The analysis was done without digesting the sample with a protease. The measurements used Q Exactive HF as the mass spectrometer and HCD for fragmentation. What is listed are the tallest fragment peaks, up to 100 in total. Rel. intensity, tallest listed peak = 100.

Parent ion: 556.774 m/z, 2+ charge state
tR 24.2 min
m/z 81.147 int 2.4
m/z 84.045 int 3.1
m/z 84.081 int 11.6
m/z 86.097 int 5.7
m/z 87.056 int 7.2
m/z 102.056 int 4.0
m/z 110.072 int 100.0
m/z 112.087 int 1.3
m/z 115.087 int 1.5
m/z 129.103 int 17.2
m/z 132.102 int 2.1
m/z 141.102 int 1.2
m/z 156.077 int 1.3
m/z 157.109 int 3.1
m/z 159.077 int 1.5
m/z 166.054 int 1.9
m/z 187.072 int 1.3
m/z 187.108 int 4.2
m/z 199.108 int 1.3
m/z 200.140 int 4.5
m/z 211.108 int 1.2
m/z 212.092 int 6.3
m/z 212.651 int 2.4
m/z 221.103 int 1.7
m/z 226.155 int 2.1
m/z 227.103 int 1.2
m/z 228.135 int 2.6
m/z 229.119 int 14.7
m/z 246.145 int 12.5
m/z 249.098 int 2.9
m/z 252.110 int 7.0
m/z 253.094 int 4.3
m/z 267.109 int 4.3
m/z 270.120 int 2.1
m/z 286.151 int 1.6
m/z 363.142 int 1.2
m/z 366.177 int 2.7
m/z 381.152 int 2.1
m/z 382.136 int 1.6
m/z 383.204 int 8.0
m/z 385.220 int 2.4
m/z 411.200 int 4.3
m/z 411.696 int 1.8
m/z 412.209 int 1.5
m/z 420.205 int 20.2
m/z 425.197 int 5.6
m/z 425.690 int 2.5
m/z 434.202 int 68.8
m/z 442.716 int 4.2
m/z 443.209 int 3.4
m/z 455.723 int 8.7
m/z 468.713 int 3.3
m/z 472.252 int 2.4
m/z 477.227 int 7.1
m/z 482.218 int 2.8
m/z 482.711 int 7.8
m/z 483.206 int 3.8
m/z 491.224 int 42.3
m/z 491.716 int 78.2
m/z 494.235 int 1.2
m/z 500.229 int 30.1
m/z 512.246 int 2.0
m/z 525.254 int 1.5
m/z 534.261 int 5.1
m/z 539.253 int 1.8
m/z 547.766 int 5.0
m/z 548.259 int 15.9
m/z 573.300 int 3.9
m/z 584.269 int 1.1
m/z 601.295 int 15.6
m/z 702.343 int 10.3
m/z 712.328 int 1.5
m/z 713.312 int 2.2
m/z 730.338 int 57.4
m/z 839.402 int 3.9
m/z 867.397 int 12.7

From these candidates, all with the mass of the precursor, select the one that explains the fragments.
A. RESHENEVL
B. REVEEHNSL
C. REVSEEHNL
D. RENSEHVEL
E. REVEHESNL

Option C. In terms of matched b and y ions, the counts are 3 for A, 4 for B, 12 for C, 3 for D and 7 for E.

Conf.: near certain
Interpreted peaks: {"imm. E-H2O": 84.045, "imm. L/I": 86.097, "imm. N": 87.056, "imm. E": 102.056, "imm. H": 110.072, "imm. R-NH3": 112.087, "y1": 132.102, "internal-VS": 187.108, "y2-H2O": 228.135, "y2-NH3": 229.119, "y2": 246.145, "internal-EH-H2O": 249.098, "internal-HN": 252.110, "internal-EH": 267.109, "b2": 286.151, "internal-EHN-H2O": 363.142, "y3-NH3": 366.177, "internal-EHN": 381.152, "y3": 383.204, "b3": 385.220, "b7-H2O^2": 425.197, "b7-NH3^2": 425.690, "b7^2": 434.202, "b4": 472.252, "b8-H2O^2": 482.218, "b8-NH3^2": 482.711, "b8^2": 491.224, "y4-H2O": 494.235, "y4": 512.246, "prec-H2O^2": 547.766, "prec-NH3^2": 548.259, "a5": 573.300, "b5-NH3": 584.269, "b5": 601.295, "a6": 702.343, "b6-H2O": 712.328, "b6-NH3": 713.312, "b6": 730.338, "a7": 839.402, "b7": 867.397}